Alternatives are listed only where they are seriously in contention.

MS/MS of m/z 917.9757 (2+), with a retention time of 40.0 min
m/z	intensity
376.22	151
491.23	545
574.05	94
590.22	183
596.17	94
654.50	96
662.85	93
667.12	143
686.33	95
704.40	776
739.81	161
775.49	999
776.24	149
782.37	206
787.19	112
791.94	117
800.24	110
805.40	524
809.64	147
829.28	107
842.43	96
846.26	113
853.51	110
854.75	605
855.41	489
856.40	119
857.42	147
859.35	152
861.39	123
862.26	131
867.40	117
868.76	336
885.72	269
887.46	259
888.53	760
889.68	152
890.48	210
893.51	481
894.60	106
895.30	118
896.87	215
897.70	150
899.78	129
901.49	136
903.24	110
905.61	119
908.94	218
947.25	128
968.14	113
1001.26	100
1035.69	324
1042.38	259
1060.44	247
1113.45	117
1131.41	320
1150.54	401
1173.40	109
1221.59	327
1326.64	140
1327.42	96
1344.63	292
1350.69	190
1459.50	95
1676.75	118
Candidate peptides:
- EAGVQEADFLANVDK(+229.16): almost certain
Formula: C77[13C]4H128N19[15N]O28
Matched intensity: 52%
Backbone bonds with an ion: 12 of 14
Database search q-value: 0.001
Organism: Escherichia coli
Neutral mass: 1833.937 Da
Residues the ladder does not order: A2-V4
Fragment annotation:
376.22  y1
491.23  y2
590.22  y3
704.40  y4
775.49  y5
888.53  y6
1035.69  y7
1150.54  y8
1221.59  y9
1350.69  y10
739.81  y11^2
853.51  y14^2
800.24  b8
947.25  b9
1060.44  b10
1131.41  b11
1344.63  b13
1459.50  b14
686.33  y4-18
596.17  b6-18
782.37  b8-18
1042.38  b10-18
1113.45  b11-18
1326.64  b13-18
908.94  precursor-18^2
889.68  y6 isotope

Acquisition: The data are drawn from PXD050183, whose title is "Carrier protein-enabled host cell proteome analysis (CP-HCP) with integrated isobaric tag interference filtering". The sample was obtained from Escherichia coli. Sample conditions: strain: DH5-alpha; material: cell lysate digest; medium: LB broth. Protease for the digest: trypsin. Acquisition: CID on Orbitrap Fusion. Fragment m/z values are accurate only to about 0.5.